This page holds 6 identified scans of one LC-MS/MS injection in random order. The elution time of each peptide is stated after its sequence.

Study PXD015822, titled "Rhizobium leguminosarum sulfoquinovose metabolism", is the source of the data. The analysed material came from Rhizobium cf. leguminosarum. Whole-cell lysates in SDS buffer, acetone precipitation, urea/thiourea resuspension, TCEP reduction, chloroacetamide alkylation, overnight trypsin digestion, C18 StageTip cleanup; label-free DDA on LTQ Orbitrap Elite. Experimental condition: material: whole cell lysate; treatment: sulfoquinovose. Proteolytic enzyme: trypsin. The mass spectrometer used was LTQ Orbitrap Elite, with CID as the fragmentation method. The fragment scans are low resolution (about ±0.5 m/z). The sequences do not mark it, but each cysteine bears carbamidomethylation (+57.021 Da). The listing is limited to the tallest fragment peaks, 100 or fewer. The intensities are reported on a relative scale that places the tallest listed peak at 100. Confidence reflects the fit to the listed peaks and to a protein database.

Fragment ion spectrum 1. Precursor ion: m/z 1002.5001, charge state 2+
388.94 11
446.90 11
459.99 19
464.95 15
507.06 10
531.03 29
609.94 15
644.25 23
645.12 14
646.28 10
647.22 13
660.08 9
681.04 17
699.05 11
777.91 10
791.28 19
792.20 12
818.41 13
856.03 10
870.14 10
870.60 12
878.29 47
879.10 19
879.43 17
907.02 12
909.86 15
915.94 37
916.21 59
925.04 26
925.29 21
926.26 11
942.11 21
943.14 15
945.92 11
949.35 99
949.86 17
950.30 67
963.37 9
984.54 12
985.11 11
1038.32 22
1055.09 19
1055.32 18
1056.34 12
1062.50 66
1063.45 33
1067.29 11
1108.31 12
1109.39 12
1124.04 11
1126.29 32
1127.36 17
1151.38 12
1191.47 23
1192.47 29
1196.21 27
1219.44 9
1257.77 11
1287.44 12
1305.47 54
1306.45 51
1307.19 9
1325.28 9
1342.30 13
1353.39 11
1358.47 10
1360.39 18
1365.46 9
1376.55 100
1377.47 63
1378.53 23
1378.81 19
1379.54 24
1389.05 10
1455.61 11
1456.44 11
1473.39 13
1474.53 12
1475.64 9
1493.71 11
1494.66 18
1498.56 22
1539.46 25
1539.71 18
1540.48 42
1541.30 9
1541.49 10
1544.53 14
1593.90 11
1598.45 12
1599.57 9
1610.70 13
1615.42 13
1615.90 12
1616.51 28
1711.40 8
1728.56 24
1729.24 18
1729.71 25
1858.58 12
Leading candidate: YTEAYANEIASFIAAIEK, secure, 99%
Interpreted peaks:
388.94: y3
446.90: b4-H2O
459.99: y4
464.95: b4
531.03: y5
644.25: y6
681.04: b6-H2O
699.05: b6
791.28: y7
878.29: y8
879.10: y8+i
942.11: b8
943.14: b8+i
949.35: y9
1038.32: b9-NH3
1055.32: b9
1056.34: b9+i
1062.50: y10
1063.45: y10+i
1108.31: b10-H2O
1126.29: b10
1127.36: b10+i
1191.47: y11
1305.47: y12
1306.45: y12+i
1360.39: b12
1376.55: y13
1377.47: y13+i
1539.71: y14
1544.53: b14
1610.70: y15
1728.56: b16
Eluted at 115.1 min

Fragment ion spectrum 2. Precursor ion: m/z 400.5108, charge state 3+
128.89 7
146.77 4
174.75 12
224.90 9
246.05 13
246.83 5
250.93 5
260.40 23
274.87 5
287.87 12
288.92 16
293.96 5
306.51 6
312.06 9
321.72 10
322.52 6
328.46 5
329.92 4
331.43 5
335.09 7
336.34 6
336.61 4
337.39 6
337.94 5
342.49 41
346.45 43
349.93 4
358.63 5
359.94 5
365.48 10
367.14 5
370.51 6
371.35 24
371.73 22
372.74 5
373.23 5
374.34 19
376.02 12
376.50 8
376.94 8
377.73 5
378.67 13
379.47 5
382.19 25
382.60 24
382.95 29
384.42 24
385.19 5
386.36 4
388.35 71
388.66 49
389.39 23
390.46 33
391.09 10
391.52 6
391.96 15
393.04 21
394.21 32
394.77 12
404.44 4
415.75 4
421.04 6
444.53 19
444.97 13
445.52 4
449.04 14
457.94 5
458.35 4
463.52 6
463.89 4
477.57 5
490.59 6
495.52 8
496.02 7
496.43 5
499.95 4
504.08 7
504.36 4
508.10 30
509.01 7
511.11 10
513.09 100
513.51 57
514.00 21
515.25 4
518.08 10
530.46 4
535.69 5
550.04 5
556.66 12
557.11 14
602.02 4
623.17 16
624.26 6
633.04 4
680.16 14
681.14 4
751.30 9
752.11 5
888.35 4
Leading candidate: SSHHAGDDFAR, secure, 99%
Interpreted peaks:
224.90: b4^2
246.05: y2
260.40: b5^2
288.92: b6^2
312.06: b3 or y5^2
342.49: y9^3 or b10^3
346.45: b7^2
371.73: y10^3
376.50: y7^2
393.04: y3
444.53: y8^2
449.04: b4
508.10: y4
509.01: y4+i
513.09: y9^2 or b10^2
557.11: y10^2
623.17: y5
624.26: y5+i
680.16: y6
681.14: y6+i
751.30: y7
752.11: y7+i
888.35: y8
Eluted at 16.7 min

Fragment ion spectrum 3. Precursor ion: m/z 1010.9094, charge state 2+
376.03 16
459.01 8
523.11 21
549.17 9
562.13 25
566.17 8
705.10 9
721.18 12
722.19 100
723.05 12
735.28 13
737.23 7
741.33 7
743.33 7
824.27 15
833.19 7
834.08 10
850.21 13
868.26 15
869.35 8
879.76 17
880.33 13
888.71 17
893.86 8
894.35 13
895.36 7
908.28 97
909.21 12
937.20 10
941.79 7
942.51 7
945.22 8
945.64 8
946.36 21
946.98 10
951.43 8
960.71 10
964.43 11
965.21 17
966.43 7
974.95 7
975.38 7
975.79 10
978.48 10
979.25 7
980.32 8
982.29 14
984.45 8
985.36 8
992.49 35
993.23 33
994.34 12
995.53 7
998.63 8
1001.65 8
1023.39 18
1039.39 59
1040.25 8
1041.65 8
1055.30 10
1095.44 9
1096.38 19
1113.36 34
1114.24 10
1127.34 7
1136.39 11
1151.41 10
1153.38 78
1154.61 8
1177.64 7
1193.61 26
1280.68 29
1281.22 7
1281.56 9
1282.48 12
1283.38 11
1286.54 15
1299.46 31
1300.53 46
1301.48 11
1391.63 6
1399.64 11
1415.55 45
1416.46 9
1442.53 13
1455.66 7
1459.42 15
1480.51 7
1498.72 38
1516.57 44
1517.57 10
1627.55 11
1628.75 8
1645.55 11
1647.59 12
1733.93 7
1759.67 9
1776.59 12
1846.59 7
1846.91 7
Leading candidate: IMEMTDFNMWCWNSR, secure, 99%
Interpreted peaks:
376.03: y3
562.13: y4
705.10: y5-NH3
721.18: b6
722.19: y5
723.05: y5+i
824.27: y12^2
850.21: b7-H2O
868.26: b7
869.35: b7+i
888.71: y13^2
908.28: y6
909.21: y6+i
965.21: b8-NH3
982.29: b8
1039.39: y7
1040.25: y7+i
1095.44: b9-H2O
1096.38: b9-NH3
1113.36: b9
1114.24: b9+i
1136.39: y8-NH3
1153.38: y8
1282.48: y9-H2O or b10-NH3
1299.46: b10
1300.53: y9
1301.48: y9+i
1415.55: y10
1416.46: y10+i
1442.53: b11-NH3
1459.42: b11
1516.57: y11
1517.57: y11+i
1627.55: b12-H2O
1628.75: b12-H2O+i
1645.55: b12
1647.59: y12
1759.67: b13
1776.59: y13
1846.59: b14
Eluted at 101.2 min

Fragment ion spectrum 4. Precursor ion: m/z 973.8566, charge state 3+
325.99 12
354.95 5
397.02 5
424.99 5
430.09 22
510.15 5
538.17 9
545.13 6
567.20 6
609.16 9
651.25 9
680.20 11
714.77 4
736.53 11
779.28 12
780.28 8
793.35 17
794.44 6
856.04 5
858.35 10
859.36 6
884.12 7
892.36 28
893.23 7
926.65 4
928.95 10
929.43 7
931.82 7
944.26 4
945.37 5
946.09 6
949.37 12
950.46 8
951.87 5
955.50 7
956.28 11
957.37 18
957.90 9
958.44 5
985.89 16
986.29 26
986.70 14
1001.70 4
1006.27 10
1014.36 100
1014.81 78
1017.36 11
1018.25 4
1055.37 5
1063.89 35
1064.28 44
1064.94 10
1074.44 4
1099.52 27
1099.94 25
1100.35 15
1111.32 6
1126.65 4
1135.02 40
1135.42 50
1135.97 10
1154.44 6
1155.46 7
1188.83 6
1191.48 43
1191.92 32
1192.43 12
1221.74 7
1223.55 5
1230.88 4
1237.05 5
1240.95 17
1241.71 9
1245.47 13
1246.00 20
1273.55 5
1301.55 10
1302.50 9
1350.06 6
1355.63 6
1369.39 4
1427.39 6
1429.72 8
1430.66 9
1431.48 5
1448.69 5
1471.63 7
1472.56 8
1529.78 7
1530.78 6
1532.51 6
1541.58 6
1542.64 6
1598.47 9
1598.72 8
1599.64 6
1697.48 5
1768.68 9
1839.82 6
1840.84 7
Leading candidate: LPDLVIAAVGGGSNAIGIFHPFLDDPSVK, secure, 99%
Interpreted peaks:
325.99: b3
430.09: y4
510.15: a5
538.17: b5
545.13: y5
651.25: b6
736.53: y13^2
793.35: b8
794.44: b8+i
892.36: b9
893.23: b9+i
928.95: y17^2
949.37: b10
950.46: b10+i
951.87: b20^2
957.37: y18^2
986.29: y19^2
1014.36: y20^2
1017.36: y9
1018.25: y9+i
1064.28: y21^2
1099.52: y22^2
1135.42: y23^2
1154.44: y10
1191.48: y24^2
1240.95: y25^2
1246.00: b25^2
1301.55: y11
1302.50: y11+i
1430.66: b16-H2O
1431.48: b16-H2O+i
1448.69: b16
1471.63: y13
1472.56: y13+i
1839.82: y17-NH3
1840.84: y17-NH3+i
Eluted at 112.6 min

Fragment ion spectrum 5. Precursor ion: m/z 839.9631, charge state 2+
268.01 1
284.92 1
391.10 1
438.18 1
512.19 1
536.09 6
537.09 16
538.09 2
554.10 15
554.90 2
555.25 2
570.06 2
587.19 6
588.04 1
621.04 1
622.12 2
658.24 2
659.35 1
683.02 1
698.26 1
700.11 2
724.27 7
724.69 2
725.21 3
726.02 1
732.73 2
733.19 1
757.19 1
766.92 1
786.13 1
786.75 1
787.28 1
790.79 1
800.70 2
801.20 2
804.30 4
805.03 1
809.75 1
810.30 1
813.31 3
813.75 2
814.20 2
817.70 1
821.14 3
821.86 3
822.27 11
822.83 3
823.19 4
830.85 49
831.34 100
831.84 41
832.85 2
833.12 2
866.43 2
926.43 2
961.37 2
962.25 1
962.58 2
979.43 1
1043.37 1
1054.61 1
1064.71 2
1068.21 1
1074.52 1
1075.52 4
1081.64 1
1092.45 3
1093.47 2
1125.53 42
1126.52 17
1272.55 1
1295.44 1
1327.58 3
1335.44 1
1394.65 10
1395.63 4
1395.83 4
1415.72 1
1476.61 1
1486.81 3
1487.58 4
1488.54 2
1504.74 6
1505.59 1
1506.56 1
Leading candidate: QRPGDAQIIIPVSER, secure, 99%
Interpreted peaks:
536.09: b5-H2O
537.09: b5-NH3
538.09: b5-NH3+i
554.10: b5
587.19: y5
588.04: y5+i
813.31: y7
831.34: precursor-H2O^2
1075.52: b10-NH3
1092.45: b10
1093.47: b10+i
1125.53: y10
1126.52: y10+i
1394.65: y13
1395.63: y13+i
1486.81: b14-H2O
1487.58: b14-NH3
1488.54: b14-NH3+i
1504.74: b14
1505.59: b14+i
Eluted at 45.4 min

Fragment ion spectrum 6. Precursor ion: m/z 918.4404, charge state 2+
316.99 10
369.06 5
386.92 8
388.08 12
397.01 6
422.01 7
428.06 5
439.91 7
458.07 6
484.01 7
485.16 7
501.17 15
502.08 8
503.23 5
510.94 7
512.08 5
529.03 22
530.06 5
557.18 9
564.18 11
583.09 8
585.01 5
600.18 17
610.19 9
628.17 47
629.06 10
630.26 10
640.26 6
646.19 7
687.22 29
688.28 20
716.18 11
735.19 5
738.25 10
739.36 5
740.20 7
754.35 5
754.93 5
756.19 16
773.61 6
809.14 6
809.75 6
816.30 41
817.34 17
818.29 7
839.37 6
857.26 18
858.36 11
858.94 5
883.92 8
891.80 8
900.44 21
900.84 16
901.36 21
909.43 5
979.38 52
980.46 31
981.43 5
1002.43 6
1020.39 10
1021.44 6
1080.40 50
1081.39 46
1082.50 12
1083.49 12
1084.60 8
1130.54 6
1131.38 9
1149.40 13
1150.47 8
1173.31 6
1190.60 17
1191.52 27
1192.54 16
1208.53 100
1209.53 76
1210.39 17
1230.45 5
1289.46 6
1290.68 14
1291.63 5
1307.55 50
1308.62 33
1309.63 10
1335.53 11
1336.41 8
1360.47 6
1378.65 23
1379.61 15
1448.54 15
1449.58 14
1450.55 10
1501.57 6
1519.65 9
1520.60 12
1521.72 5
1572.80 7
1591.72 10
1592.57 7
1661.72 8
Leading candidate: AEADAAVQTYEGELAAAR, secure, 99%
Interpreted peaks:
316.99: y3
369.06: b4-H2O
386.92: b4
388.08: y4
458.07: b5
501.17: y5
529.03: b6
530.06: b6+i
600.18: a7
610.19: b7-H2O
628.17: b7
629.06: b7+i
630.26: y6
687.22: y7
738.25: b8-H2O
756.19: b8
816.30: y8
817.34: y8+i
839.37: b9-H2O
857.26: b9
858.36: b9+i
909.43: precursor-H2O^2
979.38: y9
980.46: y9+i
1002.43: b10-H2O
1020.39: b10
1021.44: b10+i
1080.40: y10
1131.38: b11-H2O
1149.40: b11
1150.47: b11+i
1191.52: y11-NH3
1192.54: y11-NH3+i
1208.53: y11
1209.53: y11+i
1289.46: y12-H2O
1307.55: y12
1308.62: y12+i
1335.53: b13
1336.41: b13+i
1378.65: y13
1379.61: y13+i
1448.54: b14
1449.58: y14
1450.55: y14+i
1501.57: b15-H2O
1519.65: b15
1661.72: b17
Eluted at 63.9 min